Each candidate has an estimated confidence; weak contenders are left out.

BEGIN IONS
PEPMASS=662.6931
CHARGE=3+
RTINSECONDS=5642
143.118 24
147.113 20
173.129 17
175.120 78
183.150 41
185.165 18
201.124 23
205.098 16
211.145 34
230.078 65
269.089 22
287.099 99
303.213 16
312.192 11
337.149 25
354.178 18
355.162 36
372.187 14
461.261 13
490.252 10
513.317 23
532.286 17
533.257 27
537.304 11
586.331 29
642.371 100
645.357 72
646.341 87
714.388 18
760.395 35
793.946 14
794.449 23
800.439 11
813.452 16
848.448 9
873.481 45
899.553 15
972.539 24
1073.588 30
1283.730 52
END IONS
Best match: DNGIFGVPLTVLLDNDRK
Match probability: 99%
Calculated mass: 1985.0582 Da
Precursor error: -0.4 ppm
Backbone bonds with an ion: 11 of 17
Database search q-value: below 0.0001
From protein: Rho GTPase-activating protein 28 (Arhgap28, Q8BN58)
Measured neutral mass: 1985.057 Da
Residues whose order the peaks leave open: D1-N2, F5-V7, P8-L9, L13-D14, N15-D16
Identified fragments:
mz,ion
147.113,y1
173.129,int. TV-28
183.150,int. PL-28
201.124,int. TV
205.098,int. FG
211.145,int. PL
230.078,b2
269.089,b3-18
287.099,b3
303.213,y2
312.192,int. PLT
372.187,y6-17^2
532.286,y4
537.304,y9^2
642.371,y11^2
760.395,y6
793.946,y14^2
794.449,y14^2 13C
873.481,y7
972.539,y8
1073.588,y9
1283.730,y11

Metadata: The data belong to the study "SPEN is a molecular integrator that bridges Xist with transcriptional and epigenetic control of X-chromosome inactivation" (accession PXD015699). The material is from Mus musculus. Sample details: material: nuclear extract; extract: GFP-trap immunoprecipitate. Proteins were digested with trypsin. Fragmentation: HCD; instrument: Q Exactive HF-X.